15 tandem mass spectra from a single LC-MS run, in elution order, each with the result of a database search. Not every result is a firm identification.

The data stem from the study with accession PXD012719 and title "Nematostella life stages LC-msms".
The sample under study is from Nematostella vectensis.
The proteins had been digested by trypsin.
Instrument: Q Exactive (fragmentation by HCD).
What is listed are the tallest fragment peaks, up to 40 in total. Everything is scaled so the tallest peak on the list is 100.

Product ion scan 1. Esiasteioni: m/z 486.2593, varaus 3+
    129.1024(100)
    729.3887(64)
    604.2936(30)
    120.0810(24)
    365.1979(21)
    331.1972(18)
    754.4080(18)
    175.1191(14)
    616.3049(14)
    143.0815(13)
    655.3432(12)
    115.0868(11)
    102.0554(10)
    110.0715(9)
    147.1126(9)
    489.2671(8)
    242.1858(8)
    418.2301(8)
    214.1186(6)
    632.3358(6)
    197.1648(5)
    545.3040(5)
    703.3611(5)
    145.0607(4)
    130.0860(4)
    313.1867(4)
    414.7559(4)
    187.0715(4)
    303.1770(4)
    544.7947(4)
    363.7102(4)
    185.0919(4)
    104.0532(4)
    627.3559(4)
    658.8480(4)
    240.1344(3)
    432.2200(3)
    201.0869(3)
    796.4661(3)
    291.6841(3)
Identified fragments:
* 102.0554 = immonium E
* 129.1024 = b2²⁺
* 130.0860 = y1-NH3
* 147.1126 = y1
* 291.6841 = b5²⁺
* 754.4080 = b7
Interpretation: KKEPVGDDETLPK isolated at M+1
Probability: 40%

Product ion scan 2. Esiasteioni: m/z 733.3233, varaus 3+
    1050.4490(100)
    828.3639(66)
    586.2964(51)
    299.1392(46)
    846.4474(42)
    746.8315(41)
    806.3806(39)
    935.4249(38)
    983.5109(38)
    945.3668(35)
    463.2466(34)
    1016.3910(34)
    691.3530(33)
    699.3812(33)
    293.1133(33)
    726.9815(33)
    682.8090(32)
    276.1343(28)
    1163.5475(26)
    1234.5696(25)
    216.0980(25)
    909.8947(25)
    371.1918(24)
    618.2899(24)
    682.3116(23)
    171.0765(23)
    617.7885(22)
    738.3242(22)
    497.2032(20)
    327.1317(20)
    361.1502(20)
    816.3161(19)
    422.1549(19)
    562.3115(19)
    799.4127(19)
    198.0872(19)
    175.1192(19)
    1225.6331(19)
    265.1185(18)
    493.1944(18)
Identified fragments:
* 198.0872 = b2-H2O
* 216.0980 = b2
* 265.1185 = internal-YE-CO
* 293.1133 = internal-YE
* 299.1392 = internal-YY-CO
* 327.1317 = internal-YY
* 361.1502 = b3-H2O
* 422.1549 = internal-YEE
* 463.2466 = y3
* 493.1944 = internal-YEEA
* 562.3115 = y4
* 617.7885 = y10²⁺
* 618.2899 = y10²⁺ isotope
* 682.3116 = y11²⁺
* 682.8090 = y11²⁺ isotope
* 691.3530 = y5
* 726.9815 = p-H2O³⁺
* 738.3242 = y12-NH3²⁺
* 746.8315 = y12²⁺
* 806.3806 = y6
* 816.3161 = b6-H2O
* 828.3639 = y13²⁺
* 909.8947 = y14²⁺
* 935.4249 = y7
* 945.3668 = b7-H2O
* 1016.3910 = b8-H2O
* 1050.4490 = y8
* 1234.5696 = y10
Interpretation: QSYYYEEAIDEDEVC(cam)RK isolated at M+1
Probability: 99%
Modifications: carbamidomethylation on C15

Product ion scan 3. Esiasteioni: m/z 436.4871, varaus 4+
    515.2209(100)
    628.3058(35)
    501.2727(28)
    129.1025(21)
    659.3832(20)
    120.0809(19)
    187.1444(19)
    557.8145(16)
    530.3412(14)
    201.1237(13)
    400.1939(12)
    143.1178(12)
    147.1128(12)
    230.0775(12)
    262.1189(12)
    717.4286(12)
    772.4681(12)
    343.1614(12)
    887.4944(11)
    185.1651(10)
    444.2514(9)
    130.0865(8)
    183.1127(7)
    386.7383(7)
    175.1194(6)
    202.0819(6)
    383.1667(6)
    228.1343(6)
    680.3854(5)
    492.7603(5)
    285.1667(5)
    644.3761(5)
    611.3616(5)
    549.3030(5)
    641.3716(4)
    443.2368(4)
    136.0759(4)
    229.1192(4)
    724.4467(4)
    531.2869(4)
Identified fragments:
* 129.1025 = y1-H2O
* 130.0865 = y1-NH3
* 147.1128 = y1
* 201.1237 = internal-DI-CO
* 202.0819 = internal-ND-CO
* 228.1343 = internal-LN
* 229.1192 = internal-DI
* 230.0775 = internal-ND
* 285.1667 = b2
* 343.1614 = internal-LND
* 383.1667 = b3-NH3
* 386.7383 = y6²⁺
* 400.1939 = b3
* 444.2514 = y7²⁺
* 492.7603 = y8-NH3²⁺
* 501.2727 = y8²⁺
* 515.2209 = b4
* 530.3412 = y4
* 549.3030 = y9-NH3²⁺
* 557.8145 = y9²⁺
* 628.3058 = b5
* 641.3716 = y5-H2O
* 659.3832 = y5
* 772.4681 = y6
* 887.4944 = y7
Interpretation: RQDDILNDLENLRK isolated at M+1
Probability: 99%
Modifications: none

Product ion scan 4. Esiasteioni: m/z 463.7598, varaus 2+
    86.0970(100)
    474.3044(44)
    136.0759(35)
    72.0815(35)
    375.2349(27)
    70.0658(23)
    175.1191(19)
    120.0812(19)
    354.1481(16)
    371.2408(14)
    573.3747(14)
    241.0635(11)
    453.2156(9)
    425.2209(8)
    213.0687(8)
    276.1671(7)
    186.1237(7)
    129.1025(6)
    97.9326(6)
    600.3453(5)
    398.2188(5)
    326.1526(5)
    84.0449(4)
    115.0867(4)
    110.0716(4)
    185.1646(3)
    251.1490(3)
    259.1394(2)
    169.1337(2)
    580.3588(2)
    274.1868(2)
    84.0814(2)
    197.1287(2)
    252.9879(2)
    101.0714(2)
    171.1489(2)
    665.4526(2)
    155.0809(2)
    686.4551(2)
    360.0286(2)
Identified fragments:
* 70.0658 = immonium P
* 72.0815 = immonium V
* 86.0970 = immonium L/I
* 175.1191 = y1
* 213.0687 = a2
* 241.0635 = b2
* 259.1394 = y2-NH3
* 276.1671 = y2
* 326.1526 = a3
* 354.1481 = b3
* 375.2349 = y3
* 425.2209 = a4
* 453.2156 = b4
* 474.3044 = y4
* 573.3747 = y5
* 686.4551 = y6
Interpretation: C(pyrocam)PIVVVTR
Probability: 75%

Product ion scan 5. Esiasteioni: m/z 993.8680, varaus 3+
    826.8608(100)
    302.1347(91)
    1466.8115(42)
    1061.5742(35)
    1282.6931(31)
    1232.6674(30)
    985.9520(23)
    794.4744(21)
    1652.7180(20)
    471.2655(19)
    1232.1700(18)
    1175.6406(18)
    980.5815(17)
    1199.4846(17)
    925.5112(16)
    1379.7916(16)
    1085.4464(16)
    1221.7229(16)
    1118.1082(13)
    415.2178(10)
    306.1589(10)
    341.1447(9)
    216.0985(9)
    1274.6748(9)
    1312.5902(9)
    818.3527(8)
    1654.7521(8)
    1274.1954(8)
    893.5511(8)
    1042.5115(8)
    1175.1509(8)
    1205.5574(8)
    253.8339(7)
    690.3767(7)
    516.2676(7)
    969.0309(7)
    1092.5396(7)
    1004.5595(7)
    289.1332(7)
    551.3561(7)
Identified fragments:
* 216.0985 = internal-TN
* 302.1347 = b3
* 415.2178 = b4
* 516.2676 = b5
* 551.3561 = y4
* 794.4744 = y7
* 893.5511 = y8
* 925.5112 = y19²⁺
* 969.0309 = y20²⁺
* 980.5815 = y9
* 1004.5595 = y21²⁺
* 1042.5115 = b10
* 1061.5742 = y22²⁺
* 1118.1082 = y23²⁺
* 1175.1509 = y24²⁺
* 1221.7229 = y12
* 1232.1700 = y25²⁺
* 1232.6674 = y25²⁺ isotope
* 1274.1954 = y26-NH3²⁺
* 1282.6931 = y26²⁺
* 1379.7916 = y14
* 1466.8115 = y15
Interpretation: SDVITNNLNASAQAISGTGALSVGSVYLKK isolated at M+1
Probability: 99%
Modifications: none

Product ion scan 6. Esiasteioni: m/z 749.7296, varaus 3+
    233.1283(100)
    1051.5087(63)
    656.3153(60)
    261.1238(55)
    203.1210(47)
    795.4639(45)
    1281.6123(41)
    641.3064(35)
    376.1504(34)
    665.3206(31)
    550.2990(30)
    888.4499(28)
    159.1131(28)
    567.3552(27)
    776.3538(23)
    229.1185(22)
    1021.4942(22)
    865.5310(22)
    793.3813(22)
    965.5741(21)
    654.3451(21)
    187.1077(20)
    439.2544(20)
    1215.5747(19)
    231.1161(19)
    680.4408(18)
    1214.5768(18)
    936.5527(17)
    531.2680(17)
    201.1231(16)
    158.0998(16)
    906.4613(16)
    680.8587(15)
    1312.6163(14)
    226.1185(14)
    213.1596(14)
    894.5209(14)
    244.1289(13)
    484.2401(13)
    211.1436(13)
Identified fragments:
* 226.1185 = b2-H2O
* 244.1289 = b2
* 376.1504 = internal-PYD
* 439.2544 = b8-NH3²⁺
* 550.2990 = y5
* 567.3552 = b5
* 641.3064 = y11²⁺
* 665.3206 = y6
* 680.4408 = b6
* 776.3538 = y7-NH3
* 793.3813 = y7
* 795.4639 = b7
* 888.4499 = y8-H2O
* 894.5209 = b8
* 906.4613 = y8
* 965.5741 = b9
* 1021.4942 = y9
* 1281.6123 = y11
Interpretation: DKLPIIDVAPYDLQDGAQFK isolated at M+1
Probability: 99%
Modifications: none

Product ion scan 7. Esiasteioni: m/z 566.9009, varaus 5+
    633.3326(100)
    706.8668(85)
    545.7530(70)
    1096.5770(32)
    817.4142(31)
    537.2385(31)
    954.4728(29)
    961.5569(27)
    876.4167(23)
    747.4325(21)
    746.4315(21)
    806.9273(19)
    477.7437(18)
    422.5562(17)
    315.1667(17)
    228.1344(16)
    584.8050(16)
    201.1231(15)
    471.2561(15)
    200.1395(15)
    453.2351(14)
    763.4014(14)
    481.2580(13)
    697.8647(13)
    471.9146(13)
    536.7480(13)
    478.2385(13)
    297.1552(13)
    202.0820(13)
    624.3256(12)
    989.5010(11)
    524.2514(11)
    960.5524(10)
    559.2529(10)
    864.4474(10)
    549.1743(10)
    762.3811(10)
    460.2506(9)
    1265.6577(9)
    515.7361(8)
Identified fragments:
* 200.1395 = internal-NL-CO
* 201.1231 = internal-SI
* 202.0820 = internal-NS
* 228.1344 = internal-NL
* 315.1667 = y5-NH3²⁺
* 422.5562 = y11³⁺
* 471.2561 = b4
* 477.7437 = y8²⁺
* 584.8050 = y10²⁺
* 624.3256 = y11-H2O²⁺
* 633.3326 = y11²⁺
* 697.8647 = y12-H2O²⁺
* 706.8668 = y12²⁺
* 762.3811 = b6
* 763.4014 = y13²⁺
* 806.9273 = y14²⁺
* 817.4142 = y7
* 876.4167 = b7
* 954.4728 = y8
* 989.5010 = b8
* 1265.6577 = y11
Interpretation: DKNLYQNIINSIFPTIHGNDEVKR isolated at M+2
Probability: 80%
Other contenders: DKNLYQNIIN(deam)SIFPTIHGNDEVKR isolated at M+1 [10%]
Either deamidation, or the instrument picked a heavier isotope.

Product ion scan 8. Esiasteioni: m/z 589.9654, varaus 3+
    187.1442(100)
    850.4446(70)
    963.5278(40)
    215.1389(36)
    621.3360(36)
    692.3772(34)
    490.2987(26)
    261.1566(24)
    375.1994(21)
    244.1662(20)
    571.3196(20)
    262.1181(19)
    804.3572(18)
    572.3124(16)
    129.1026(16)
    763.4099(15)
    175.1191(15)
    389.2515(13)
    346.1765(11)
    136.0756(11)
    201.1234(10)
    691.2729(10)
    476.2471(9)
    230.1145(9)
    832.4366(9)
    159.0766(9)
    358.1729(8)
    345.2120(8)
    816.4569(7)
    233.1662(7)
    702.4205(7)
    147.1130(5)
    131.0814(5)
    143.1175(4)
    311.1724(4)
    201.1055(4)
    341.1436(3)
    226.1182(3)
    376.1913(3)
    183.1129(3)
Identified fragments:
* 131.0814 = internal-SA-CO
* 159.0766 = internal-SA
* 175.1191 = y1
* 183.1129 = internal-IS-H2O
* 187.1442 = internal-TI-CO
* 201.1234 = internal-IS
* 215.1389 = internal-TI
* 230.1145 = internal-TQ
* 311.1724 = y5²⁺
* 389.2515 = y3
* 490.2987 = y4
* 621.3360 = y5
* 691.2729 = b7
* 692.3772 = y6
* 763.4099 = y7
* 804.3572 = b8
* 832.4366 = y8-H2O
* 850.4446 = y8
* 963.5278 = y9
Interpretation: AGMDSTQLISAAMTTIR isolated at M+1
Probability: 99%
Modifications: none

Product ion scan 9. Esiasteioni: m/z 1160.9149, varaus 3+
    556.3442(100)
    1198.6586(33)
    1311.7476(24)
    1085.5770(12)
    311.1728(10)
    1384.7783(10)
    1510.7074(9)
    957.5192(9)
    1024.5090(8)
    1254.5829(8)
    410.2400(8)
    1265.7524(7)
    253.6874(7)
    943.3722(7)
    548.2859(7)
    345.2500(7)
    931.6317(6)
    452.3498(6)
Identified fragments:
* 311.1728 = internal-PNV
* 345.2500 = y3
* 410.2400 = internal-PNVV
* 548.2859 = b11²⁺
* 556.3442 = y5
* 957.5192 = y8
* 1024.5090 = b10
* 1085.5770 = y9
* 1198.6586 = y10
* 1311.7476 = y11
Interpretation: QTRPVAGQADADAMDEDGGPLALLQC(cam)QIPNVVK isolated at M+3
Probability: 90%
Modifications: carbamidomethylation on C26

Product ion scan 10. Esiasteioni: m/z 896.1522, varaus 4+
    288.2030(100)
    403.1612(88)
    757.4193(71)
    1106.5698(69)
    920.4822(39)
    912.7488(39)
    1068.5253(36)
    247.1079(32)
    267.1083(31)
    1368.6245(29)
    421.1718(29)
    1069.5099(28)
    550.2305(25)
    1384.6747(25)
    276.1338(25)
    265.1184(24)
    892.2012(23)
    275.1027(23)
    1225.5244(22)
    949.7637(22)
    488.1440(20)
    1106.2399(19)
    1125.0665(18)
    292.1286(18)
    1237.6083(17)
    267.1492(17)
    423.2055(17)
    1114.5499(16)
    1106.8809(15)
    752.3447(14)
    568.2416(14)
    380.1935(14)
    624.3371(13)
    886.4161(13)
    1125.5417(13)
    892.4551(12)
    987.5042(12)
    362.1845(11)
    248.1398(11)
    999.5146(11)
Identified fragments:
* 248.1398 = internal-QF-CO
* 265.1184 = a2
* 275.1027 = b2-H2O
* 276.1338 = internal-QF
* 288.2030 = y2
* 292.1286 = internal-YQ
* 403.1612 = b3-H2O
* 421.1718 = b3
* 423.2055 = internal-QFF
* 488.1440 = internal-PDC(cam)D
* 550.2305 = b4-H2O
* 568.2416 = b4
* 757.4193 = y6
* 912.7488 = y23³⁺
* 920.4822 = y7
* 1068.5253 = y18²⁺
* 1106.5698 = y8
* 1125.0665 = y19²⁺
* 1237.6083 = y9
* 1368.6245 = y23²⁺
* 1384.6747 = y10
Interpretation: EYQFFQPDC(cam)DLGGGAHC(cam)IVFMWYPEKDLR isolated at M+3
Probability: 45%
Other contenders: EYQFFQ(deam)PDC(cam)DLGGGAHC(cam)IVFMWYPEKDLR isolated at M+2 [45%]
Either deamidation, or the instrument picked a heavier isotope.

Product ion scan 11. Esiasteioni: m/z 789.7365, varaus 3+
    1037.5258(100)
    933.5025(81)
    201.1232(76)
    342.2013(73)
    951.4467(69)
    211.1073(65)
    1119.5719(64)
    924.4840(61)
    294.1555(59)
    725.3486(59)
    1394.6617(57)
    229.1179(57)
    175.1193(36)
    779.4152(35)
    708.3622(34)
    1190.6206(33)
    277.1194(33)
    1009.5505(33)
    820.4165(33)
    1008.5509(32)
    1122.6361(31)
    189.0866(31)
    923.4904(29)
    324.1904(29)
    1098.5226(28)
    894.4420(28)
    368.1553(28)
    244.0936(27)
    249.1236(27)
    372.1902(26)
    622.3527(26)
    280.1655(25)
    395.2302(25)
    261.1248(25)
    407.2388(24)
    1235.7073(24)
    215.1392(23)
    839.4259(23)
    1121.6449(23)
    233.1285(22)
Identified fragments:
* 189.0866 = b2
* 395.2302 = y3
* 622.3527 = y5
* 923.4904 = y8
* 1008.5509 = y19-H2O²⁺
* 1037.5258 = y9
* 1394.6617 = y12
Interpretation: STGSAVAATLLGNWNDSVNLFTK isolated at M+1
Probability: 90%
Modifications: none

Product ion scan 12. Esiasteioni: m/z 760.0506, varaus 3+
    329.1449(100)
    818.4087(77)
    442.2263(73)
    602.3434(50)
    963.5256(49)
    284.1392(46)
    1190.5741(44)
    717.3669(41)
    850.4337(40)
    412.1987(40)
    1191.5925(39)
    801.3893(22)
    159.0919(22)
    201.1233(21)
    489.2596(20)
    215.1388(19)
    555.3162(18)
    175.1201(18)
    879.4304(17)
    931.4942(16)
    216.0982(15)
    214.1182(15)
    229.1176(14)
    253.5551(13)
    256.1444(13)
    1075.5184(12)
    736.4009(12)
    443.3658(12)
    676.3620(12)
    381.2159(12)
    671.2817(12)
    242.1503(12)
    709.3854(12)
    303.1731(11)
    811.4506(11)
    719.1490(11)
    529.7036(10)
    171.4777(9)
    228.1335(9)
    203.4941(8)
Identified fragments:
* 159.0919 = immonium W
* 175.1201 = y1
* 201.1233 = b2
* 303.1731 = y2
* 412.1987 = internal-PWQ
* 489.2596 = y3
* 602.3434 = y4
* 671.2817 = internal-PWQGDS
* 676.3620 = b6
* 717.3669 = y5
* 801.3893 = y13²⁺
* 818.4087 = y6
* 931.4942 = y7
* 1190.5741 = y10
Interpretation: LSLSQFPWQGDSITDLWQR isolated at M+1
Probability: 99%
Modifications: none

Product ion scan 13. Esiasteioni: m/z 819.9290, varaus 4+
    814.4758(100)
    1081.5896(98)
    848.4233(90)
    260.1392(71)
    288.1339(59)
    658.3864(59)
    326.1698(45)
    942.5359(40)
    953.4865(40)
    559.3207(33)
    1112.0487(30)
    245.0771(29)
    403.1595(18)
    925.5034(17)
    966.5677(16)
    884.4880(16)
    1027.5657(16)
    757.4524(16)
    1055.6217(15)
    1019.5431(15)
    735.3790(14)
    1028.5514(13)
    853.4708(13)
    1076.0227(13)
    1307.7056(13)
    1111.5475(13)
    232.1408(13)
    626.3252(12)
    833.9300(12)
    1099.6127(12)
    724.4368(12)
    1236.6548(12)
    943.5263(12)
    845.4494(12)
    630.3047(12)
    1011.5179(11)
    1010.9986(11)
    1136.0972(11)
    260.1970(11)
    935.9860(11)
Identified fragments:
* 232.1408 = y2
* 245.0771 = internal-DE
* 326.1698 = internal-PLD
* 559.3207 = y5
* 658.3864 = y6
* 735.3790 = b13²⁺
* 757.4524 = y7
* 814.4758 = y8
* 848.4233 = b15²⁺
* 925.5034 = y9-NH3
* 942.5359 = y9
* 953.4865 = b17²⁺
* 1010.9986 = b18²⁺
* 1055.6217 = y10
Interpretation: MLSSDDKMIHVVLPEPLDEALQGVVEVVGR isolated at M+1
Probability: 90%
Modifications: none

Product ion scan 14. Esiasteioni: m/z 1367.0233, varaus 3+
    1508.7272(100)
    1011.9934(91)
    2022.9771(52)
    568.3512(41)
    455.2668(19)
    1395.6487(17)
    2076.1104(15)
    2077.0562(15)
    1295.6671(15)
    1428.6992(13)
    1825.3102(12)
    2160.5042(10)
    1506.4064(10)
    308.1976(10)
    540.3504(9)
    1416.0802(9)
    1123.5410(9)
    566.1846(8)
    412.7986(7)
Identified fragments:
* 308.1976 = internal-LPP
* 455.2668 = internal-PPIF
* 568.3512 = internal-PPIFI
* 1011.9934 = y18²⁺
* 1123.5410 = y9
* 1295.6671 = y23²⁺
* 1395.6487 = b12
* 1508.7272 = b13
* 2022.9771 = y18
* 2076.1104 = b18
Interpretation: DDNLLMLVHSQELPPIFIPPDAFGTTLYNEWLAEAK isolated at M+1
Probability: 60%

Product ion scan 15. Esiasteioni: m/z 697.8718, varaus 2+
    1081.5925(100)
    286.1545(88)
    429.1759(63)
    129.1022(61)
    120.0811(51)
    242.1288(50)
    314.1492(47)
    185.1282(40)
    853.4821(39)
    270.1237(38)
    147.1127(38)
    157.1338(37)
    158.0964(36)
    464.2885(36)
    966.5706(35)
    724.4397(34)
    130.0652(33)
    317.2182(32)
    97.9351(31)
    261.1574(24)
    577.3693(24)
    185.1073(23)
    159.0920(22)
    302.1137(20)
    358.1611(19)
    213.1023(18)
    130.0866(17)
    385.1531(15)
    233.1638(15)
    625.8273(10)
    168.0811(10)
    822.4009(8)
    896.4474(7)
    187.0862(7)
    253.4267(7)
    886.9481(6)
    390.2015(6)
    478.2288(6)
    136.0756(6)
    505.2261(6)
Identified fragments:
* 120.0811 = immonium F
* 129.1022 = y1-H2O
* 130.0866 = y1-NH3
* 147.1127 = y1
* 159.0920 = immonium W
* 233.1638 = internal-FL-CO
* 261.1574 = internal-FL
* 286.1545 = a2
* 302.1137 = internal-WD
* 314.1492 = b2
* 317.2182 = y3
* 358.1611 = internal-DLE
* 390.2015 = internal-LEF
* 429.1759 = b3
* 464.2885 = y4
* 505.2261 = internal-DLEF
* 577.3693 = y5
* 625.8273 = y10-NH3²⁺
* 724.4397 = y6
* 853.4821 = y7
* 966.5706 = y8
* 1081.5925 = y9
Interpretation: (+26)-TWDLEFLFGIK
Probability: 75%